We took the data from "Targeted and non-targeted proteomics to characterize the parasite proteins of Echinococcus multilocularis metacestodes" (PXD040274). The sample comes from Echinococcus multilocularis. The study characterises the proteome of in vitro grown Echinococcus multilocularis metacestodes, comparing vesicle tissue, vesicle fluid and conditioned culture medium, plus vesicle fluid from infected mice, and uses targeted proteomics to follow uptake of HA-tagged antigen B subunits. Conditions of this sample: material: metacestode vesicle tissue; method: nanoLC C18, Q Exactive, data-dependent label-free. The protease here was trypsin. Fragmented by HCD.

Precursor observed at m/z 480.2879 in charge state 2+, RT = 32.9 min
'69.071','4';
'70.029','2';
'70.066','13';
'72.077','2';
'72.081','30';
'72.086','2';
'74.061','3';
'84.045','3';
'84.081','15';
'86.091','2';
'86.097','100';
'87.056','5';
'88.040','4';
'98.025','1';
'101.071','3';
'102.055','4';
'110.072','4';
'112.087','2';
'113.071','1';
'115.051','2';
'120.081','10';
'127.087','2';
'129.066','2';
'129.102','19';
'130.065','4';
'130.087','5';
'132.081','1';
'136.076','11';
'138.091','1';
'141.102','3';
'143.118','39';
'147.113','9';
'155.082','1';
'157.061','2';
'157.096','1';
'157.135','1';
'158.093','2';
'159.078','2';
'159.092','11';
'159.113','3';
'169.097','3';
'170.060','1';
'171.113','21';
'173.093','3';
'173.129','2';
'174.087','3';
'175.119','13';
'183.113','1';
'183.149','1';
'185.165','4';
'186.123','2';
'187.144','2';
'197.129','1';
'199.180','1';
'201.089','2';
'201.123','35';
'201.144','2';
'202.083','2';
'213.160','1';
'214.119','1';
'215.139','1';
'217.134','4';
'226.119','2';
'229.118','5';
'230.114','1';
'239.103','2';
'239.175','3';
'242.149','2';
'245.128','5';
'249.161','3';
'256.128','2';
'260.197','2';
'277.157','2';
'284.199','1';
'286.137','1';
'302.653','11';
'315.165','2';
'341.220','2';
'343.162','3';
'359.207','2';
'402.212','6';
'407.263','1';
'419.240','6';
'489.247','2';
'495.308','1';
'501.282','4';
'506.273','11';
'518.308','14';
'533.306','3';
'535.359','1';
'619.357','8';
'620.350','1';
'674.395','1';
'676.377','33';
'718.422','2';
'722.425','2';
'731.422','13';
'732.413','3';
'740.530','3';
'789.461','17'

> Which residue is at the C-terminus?
R, arginine.

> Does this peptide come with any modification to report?
No, there is none to report.

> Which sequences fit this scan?
AVIGLSPFR
Confidence in the match: 0.99

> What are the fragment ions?
Imm-P (70.066) | Imm-V (72.081) | Imm-L/I (86.097) | Imm-R-NH3 (112.087) | Imm-F (120.081) | a2 (143.118) | y1-NH3 (158.093) | b2 (171.113) | int. LS-CO (173.129) | y1 (175.119) | int. LS-H2O (183.113) | int. VI-CO (185.165) | int. LS (201.123) | int. VI (213.160) | y4-NH3^2 (245.128) | b3 (284.199) | b4 (341.220) | y3-NH3 (402.212) | y3 (419.240) | y4-NH3 (489.247) | y4 (506.273) | y5 (619.357) | y6 (676.377) | y7 (789.461)
Likely interfering peptide: DLGGVPFVR (2+), giving b2 (229.118) | b4 (343.162) | y4 (518.308) | y6 (674.395) | y7 (731.422)